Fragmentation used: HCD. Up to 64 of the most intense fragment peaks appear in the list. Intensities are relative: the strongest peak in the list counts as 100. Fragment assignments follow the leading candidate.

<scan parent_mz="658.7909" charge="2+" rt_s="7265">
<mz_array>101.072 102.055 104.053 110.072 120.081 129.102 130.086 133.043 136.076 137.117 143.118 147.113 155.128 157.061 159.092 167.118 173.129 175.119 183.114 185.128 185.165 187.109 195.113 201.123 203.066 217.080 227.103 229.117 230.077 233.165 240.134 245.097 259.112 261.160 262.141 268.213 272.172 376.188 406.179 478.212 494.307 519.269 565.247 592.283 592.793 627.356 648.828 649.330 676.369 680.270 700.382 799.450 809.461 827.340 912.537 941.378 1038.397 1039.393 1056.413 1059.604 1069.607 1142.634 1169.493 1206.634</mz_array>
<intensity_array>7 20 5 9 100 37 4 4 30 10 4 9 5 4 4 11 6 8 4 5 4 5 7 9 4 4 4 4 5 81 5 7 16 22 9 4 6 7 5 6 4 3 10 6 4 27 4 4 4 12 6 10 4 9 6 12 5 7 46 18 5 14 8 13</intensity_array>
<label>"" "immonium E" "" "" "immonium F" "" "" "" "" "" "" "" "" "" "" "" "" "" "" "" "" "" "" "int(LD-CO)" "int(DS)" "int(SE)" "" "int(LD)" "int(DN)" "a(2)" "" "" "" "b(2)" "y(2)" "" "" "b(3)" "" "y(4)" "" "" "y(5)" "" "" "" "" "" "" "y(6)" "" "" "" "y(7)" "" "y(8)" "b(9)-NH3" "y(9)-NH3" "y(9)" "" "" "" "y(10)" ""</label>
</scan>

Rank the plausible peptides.
* FLDNFDSSEKD	99%